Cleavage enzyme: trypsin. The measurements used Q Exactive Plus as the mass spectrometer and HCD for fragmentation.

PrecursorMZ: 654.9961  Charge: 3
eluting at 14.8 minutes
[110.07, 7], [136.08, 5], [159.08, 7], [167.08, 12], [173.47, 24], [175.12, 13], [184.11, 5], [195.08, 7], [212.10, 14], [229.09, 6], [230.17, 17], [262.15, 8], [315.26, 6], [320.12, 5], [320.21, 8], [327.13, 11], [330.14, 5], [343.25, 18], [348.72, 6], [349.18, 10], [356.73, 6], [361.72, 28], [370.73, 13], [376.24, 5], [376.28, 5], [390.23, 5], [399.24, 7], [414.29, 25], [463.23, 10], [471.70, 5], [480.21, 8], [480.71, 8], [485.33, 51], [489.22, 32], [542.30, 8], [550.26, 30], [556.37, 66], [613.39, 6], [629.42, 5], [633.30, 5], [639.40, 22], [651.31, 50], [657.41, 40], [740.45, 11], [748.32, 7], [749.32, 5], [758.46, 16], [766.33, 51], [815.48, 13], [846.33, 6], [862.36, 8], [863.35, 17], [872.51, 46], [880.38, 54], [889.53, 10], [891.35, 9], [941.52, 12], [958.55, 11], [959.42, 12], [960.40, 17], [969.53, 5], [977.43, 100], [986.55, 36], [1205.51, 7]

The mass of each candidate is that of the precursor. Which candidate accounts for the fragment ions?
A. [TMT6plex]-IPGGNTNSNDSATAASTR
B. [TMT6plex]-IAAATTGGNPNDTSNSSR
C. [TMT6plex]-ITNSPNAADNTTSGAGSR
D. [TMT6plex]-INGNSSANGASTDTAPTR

Answer: B
How many b and y ions match? 2 for A, 20 for B, 3 for C and 2 for D.

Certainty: almost certain, 99%
Peak annotations: 977.43 [y9] | 556.37 [b4] | 880.38 [y8] | 766.33 [y7] | 485.33 [b3] | 651.31 [y6] | 872.51 [b8] | 657.41 [b5] | 986.55 [b9] | 489.22 [y9 2+] | 550.26 [y5] | 414.29 [b2] | 639.40 [b5-H2O] | 343.25 [b1] | 230.17 [tag ion] | 960.40 [y9-NH3] | 863.35 [y8-NH3] | 758.46 [b6] | 212.10 [internal NP] | 175.12 [y1] | 815.48 [b7] | 959.42 [y9-H2O] | 740.45 [b6-H2O] | 327.13 [internal PND] | 958.55 [a9] | 463.23 [y4] | 349.18 [y3] | 480.71 [y9-NH3 2+] | 862.36 [y8-H2O] | 262.15 [y2] | 480.21 [y9-H2O 2+] | 748.32 [y7-H2O] | 1205.51 [y12] | 159.08 [internal TG] | 315.26 [a1] | 229.09 [internal GGN] | 633.30 [y6-H2O] | 969.53 [b9-NH3] | 330.14 [internal TGGN] | 184.11 [internal NP-CO] | 629.42 [a5]